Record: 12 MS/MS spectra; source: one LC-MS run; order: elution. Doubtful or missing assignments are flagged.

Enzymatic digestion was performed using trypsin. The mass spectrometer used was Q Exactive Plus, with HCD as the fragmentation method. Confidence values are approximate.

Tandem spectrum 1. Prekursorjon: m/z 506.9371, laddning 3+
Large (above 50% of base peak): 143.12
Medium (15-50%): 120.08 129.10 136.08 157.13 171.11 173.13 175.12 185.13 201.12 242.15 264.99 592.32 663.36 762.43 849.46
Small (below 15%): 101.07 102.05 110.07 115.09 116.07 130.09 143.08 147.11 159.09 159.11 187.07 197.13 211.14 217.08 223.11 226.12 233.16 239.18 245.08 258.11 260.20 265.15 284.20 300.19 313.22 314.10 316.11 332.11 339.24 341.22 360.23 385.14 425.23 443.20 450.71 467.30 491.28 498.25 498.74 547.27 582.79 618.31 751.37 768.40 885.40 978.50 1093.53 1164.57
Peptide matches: unknown

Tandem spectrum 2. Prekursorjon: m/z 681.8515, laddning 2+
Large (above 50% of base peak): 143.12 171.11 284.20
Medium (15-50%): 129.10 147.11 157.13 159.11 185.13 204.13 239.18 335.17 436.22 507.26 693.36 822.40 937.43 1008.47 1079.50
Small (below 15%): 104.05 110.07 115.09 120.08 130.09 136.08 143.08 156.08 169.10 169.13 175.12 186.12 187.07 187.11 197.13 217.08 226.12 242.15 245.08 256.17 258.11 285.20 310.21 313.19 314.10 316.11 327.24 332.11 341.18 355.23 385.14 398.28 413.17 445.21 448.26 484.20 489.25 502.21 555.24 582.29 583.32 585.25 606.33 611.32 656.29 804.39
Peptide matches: no peptide assigned

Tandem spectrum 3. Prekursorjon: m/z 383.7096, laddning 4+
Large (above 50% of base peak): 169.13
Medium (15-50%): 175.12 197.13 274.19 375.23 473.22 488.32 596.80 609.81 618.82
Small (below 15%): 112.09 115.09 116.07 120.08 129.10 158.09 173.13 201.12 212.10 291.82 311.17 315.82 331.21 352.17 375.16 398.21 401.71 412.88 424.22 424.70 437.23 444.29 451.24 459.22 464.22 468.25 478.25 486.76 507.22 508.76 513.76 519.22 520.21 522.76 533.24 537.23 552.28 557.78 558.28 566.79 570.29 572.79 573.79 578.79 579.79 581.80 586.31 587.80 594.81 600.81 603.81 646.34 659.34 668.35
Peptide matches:
- VPVPNVSVVDLTVR plus a calcium ion in place of two protons (+37.947 Da), site not determined (0.90)
Protein: Glyceraldehyde-3-phosphate dehydrogenase (R4J9E2)
Peak labels: 169.13 = a2; 175.12 = y1; 375.23 = y3; 618.82 = y11^2+; 274.19 = y2; 488.32 = y4; 609.81 = y11-H2O^2+; 197.13 = b2; 212.10 = PN internal; 668.35 = y12^2+; 173.13 = TV-CO internal; 158.09 = y1-NH3; 112.09 = R-NH3 immonium; 659.34 = y12-H2O^2+; 311.17 = VPN internal; 398.21 = PNVS internal; 201.12 = TV internal; 570.29 = y10^2+

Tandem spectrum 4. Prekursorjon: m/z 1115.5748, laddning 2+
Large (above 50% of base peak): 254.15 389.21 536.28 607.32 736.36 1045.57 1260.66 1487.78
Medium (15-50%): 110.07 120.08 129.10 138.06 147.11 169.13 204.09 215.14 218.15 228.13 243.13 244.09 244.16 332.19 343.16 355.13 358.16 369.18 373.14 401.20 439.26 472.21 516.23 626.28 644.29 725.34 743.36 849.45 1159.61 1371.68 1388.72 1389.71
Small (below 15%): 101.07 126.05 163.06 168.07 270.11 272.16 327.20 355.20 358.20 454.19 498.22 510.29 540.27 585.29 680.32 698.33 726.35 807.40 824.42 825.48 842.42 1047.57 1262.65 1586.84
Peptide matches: no reliable match

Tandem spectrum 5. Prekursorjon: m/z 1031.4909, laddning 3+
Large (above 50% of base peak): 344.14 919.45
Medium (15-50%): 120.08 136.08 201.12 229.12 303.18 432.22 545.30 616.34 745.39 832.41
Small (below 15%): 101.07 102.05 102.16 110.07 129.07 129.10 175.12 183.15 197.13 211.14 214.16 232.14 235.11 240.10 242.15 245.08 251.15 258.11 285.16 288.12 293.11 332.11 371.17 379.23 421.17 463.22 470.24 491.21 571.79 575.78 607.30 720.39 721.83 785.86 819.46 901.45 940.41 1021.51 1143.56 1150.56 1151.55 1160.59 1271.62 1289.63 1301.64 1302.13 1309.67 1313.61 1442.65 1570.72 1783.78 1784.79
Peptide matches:
- VEDFPLC(cam)VHLVSDEYEQLSSEALEAGR (0.99)
Chemical formula: C134H206N34O48S | Mass error: +2.1 ppm | Bond coverage: 15 of 26 | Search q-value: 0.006 | Peptide ends: one end was not made by the enzyme
Peak labels: 919.45 = y9; 344.14 = b3; 832.41 = y8; 201.12 = a2; 229.12 = b2; 616.34 = y6; 303.18 = y3; 136.08 = Y immonium; 120.08 = F immonium; 432.22 = y4; 745.39 = y7; 545.30 = y5; 175.12 = y1; 232.14 = y2; 1160.59 = y11; 463.22 = a4; 245.08 = ED internal; 720.39 = PLC(cam)VHL internal; 1289.63 = y12; 102.05 = E immonium; 101.07 = Q immonium; 371.17 = PLC(cam) internal; 1309.67 = b11; 293.11 = EY internal; 183.15 = PL-CO internal; 211.14 = PL internal; 240.10 = EQ-H2O internal; 258.11 = EQ internal; 607.30 = PLC(cam)VH internal; 110.07 = H immonium; 901.45 = y9-H2O; 214.16 = QL-CO internal; 491.21 = b4; 421.17 = YEQ internal; 129.07 = AG internal; 571.79 = y11-H2O^2+; 1143.56 = y11-NH3; 332.11 = SDE internal; 470.24 = PLC(cam)V internal; 251.15 = HL internal; 288.12 = SEA internal; 1271.62 = y12-H2O; 242.15 = QL internal

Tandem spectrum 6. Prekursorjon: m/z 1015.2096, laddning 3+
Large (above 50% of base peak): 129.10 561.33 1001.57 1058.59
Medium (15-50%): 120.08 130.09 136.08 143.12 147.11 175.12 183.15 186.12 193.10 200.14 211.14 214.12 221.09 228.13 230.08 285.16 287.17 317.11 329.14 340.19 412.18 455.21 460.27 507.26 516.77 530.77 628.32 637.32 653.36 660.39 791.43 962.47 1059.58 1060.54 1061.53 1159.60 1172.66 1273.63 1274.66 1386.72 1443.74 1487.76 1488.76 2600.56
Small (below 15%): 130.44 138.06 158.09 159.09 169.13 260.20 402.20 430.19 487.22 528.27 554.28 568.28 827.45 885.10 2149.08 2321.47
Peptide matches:
- GC(cam)TGKQITDVVNIGIGGSDLGPLMVTEALK (0.90)
Chemical formula: C130H223N35O44S2 | Mass error: +11.2 ppm | Bond coverage: 14 of 29 | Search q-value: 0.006
Peak labels: 1058.59 = y10; 129.10 = y1-H2O; 561.33 = y5; 1001.57 = y9; 1488.76 = y15 iso1; 1487.76 = y15; 228.13 = GIG internal; 285.16 = NIG internal; 1061.53 = b22-H2O^2+; 1159.60 = b11; 317.11 = GGSD internal; 791.43 = y7; 287.17 = TGK internal; 660.39 = y6; 147.11 = y1; 460.27 = y4; 1273.63 = b12; 628.32 = b12-H2O^2+; 1386.72 = b13; 637.32 = b12^2+; 130.09 = y1-NH3; 1443.74 = b14; 530.77 = b10^2+; 260.20 = y2

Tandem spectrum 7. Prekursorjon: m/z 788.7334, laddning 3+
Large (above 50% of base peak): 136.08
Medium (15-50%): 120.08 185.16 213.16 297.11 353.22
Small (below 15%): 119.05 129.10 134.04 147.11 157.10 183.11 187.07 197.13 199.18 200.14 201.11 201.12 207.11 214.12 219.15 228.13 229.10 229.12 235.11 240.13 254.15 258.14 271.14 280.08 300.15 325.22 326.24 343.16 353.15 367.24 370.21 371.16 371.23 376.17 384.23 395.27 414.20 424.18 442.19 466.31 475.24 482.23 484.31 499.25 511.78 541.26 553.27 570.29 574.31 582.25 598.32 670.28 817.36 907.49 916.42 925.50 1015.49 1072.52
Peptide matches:
- VIISAPSADAPMFVVGVNLDAYD (0.90)
Chemical formula: C107H166N24O34S | Mass error: +2.7 ppm | Bond coverage: 6 of 22 | Protein: Glyceraldehyde-3-phosphate dehydrogenase (R4J9E2) | Peptide ends: one end was not made by the enzyme
Peak labels: 136.08 = Y immonium; 213.16 = b2; 120.08 = F immonium; 185.16 = a2; 297.11 = y2; 228.13 = NL internal; 134.04 = y1; 343.16 = NLD internal; 371.16 = PSAD internal; 271.14 = GVN internal; 442.19 = PSADA internal; 466.31 = b5-H2O; 207.11 = AY-CO internal; 129.10 = VG-CO internal; 326.24 = b3; 475.24 = PMFV internal; 925.50 = b10; 376.17 = PMF internal; 414.20 = NLDA internal; 200.14 = NL-CO internal; 484.31 = b5; 157.10 = VG internal; 235.11 = AY internal; 229.10 = PM internal; 201.12 = IS internal; 183.11 = IS-H2O internal; 574.31 = PMFVV internal; 384.23 = GVNL internal; 395.27 = b4-H2O; 187.07 = AD internal; 201.11 = PM-CO internal; 229.12 = LD internal; 214.12 = VN internal; 907.49 = b10-H2O; 370.21 = VGVN internal; 300.15 = LDA internal

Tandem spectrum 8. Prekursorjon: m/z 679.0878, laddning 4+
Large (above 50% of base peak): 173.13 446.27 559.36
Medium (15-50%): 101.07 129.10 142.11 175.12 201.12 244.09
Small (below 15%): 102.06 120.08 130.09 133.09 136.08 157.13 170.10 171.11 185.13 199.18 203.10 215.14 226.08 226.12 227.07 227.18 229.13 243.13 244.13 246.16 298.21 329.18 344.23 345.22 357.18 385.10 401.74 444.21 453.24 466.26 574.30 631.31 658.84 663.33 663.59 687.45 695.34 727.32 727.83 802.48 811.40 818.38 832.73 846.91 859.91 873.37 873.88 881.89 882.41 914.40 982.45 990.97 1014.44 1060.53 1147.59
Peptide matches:
- SLQDIIAILGM(ox)DELSEEDKLTVAR with a calcium ion in place of two protons (+37.947 Da); the site is not settled (0.90)
Peak labels: 173.13 = a2; 446.27 = y4; 559.36 = y5; 201.12 = b2; 175.12 = y1; 244.09 = QD internal; 101.07 = Q immonium; 345.22 = y3; 246.16 = y2; 102.06 = E immonium; 444.21 = b4; 357.18 = LQD internal; 687.45 = y6; 344.23 = y6^2+; 401.74 = y7^2+; 802.48 = y7; 574.30 = y10^2+; 1147.59 = y10; 185.13 = IA internal; 199.18 = II-CO internal; 244.13 = DK internal; 329.18 = b3; 157.13 = IA-CO internal; 229.13 = y2-NH3; 215.14 = LT internal; 171.11 = LG internal; 873.88 = y15^2+; 243.13 = EL internal; 227.18 = II internal; 466.26 = y8^2+; 298.21 = IIA internal

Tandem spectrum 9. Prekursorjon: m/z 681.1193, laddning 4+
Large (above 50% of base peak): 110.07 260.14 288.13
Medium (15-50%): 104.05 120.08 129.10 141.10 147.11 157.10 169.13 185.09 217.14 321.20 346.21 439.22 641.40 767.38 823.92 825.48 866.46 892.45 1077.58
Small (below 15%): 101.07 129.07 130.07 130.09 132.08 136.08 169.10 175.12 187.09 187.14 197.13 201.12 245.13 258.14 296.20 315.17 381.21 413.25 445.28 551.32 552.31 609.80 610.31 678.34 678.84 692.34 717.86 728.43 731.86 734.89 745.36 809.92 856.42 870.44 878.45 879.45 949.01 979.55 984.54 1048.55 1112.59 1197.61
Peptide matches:
- TWLPAGEALLQMIAIHLPSPVVAQK, carrying a calcium ion in place of two protons (+37.947 Da) at an undetermined site (0.40)
- other (0.60)
Peak labels: 110.07 = H immonium; 288.13 = b2; 260.14 = a2; 825.48 = y8; 641.40 = y6; 141.10 = PA-CO internal; 217.14 = MI-CO internal; 169.13 = PV-CO internal; 129.10 = y1-H2O; 321.20 = y6^2+; 185.09 = PS internal; 147.11 = y1; 104.05 = M immonium; 892.45 = b16^2+; 346.21 = y3; 157.10 = PS-CO internal; 445.28 = y4; 1112.59 = y21^2+; 728.43 = y7; 129.07 = AG internal; 413.25 = y8^2+; 130.09 = y1-NH3; 258.14 = y2-NH3; 169.10 = PA internal; 296.20 = PVV internal; 197.13 = PV internal; 245.13 = MI internal; 381.21 = PSPV internal; 101.07 = Q immonium; 551.32 = PSPVVA internal

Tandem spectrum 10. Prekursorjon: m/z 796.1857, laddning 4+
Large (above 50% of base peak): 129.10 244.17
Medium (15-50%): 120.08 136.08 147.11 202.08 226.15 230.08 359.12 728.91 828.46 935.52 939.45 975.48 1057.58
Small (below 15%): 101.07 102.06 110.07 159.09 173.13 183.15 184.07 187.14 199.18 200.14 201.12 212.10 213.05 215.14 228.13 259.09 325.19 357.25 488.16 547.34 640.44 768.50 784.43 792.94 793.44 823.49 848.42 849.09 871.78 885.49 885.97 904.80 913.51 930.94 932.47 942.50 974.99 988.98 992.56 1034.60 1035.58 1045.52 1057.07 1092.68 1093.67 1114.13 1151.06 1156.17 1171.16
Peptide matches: no reliable match

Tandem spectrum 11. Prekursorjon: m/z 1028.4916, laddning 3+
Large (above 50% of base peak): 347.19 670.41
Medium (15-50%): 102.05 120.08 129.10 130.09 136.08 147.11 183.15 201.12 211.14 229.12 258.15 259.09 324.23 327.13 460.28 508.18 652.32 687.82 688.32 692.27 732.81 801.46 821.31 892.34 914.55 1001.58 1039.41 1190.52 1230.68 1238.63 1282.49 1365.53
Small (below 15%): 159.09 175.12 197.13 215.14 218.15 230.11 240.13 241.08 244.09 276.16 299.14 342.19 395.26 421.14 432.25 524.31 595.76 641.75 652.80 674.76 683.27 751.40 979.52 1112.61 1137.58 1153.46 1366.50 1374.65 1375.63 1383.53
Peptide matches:
- EN(-nh3)GHSPSEAFNETVEELTQSLMPLIAEK (0.55)
- other (0.45)
Peak labels: 670.41 = y6; 347.19 = y3; 120.08 = F immonium; 211.14 = PL internal; 801.46 = y7; 147.11 = y1; 892.34 = b9; 183.15 = PL-CO internal; 1039.41 = b10; 508.18 = b5; 1001.58 = y9; 259.09 = EE internal; 129.10 = y1-H2O; 229.12 = VE internal; 201.12 = TV internal; 1365.53 = b13-H2O; 460.28 = y4; 914.55 = y8; 1230.68 = y11; 821.31 = b8; 732.81 = b14-H2O^2+; 324.23 = PLI internal; 1282.49 = b12; 692.27 = b7; 130.09 = y1-NH3; 102.05 = a1; 258.15 = y2-H2O; 276.16 = y2; 215.14 = LT internal; 421.14 = b4; 683.27 = b13-H2O^2+; 524.31 = PLIAE internal; 230.11 = TQ internal; 197.13 = LT-H2O internal; 1112.61 = y10-NH3; 1366.50 = b13-NH3; 395.26 = PLIA internal; 641.75 = b12^2+; 1153.46 = b11; 244.09 = NE internal; 342.19 = LMP internal; 241.08 = EE-H2O internal

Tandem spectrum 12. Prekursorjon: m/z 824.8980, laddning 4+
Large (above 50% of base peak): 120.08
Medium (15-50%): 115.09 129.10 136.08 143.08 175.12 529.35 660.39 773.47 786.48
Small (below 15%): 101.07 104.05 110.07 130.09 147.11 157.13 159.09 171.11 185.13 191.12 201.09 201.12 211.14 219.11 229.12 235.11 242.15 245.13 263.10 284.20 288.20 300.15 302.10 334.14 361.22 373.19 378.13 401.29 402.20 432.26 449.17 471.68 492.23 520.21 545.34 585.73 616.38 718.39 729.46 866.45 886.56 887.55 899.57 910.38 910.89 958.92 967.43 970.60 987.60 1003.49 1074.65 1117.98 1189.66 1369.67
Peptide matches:
- AAFDDAIAELDTLSEESYKDSTLIMQLLR plus a potassium ion in place of a proton (+37.956 Da), site not determined (0.40)
- other (0.60)
Peak labels: 120.08 = F immonium; 660.39 = y5; 115.09 = a2; 773.47 = y6; 175.12 = y1; 143.08 = b2; 529.35 = y4; 136.08 = Y immonium; 104.05 = M immonium; 886.56 = y7; 378.13 = FDD internal; 263.10 = FD internal; 1189.66 = y10; 401.29 = y3; 191.12 = AF-CO internal; 302.10 = DDA internal; 987.60 = y8; 235.11 = FD-CO internal; 157.13 = AI-CO internal; 449.17 = AFDD internal; 288.20 = y2; 101.07 = Q immonium; 185.13 = AI internal; 242.15 = QL internal; 300.15 = DAI internal; 201.12 = LS internal; 219.11 = AF internal; 201.09 = AE internal; 520.21 = b5; 373.19 = IMQ internal; 334.14 = AFD internal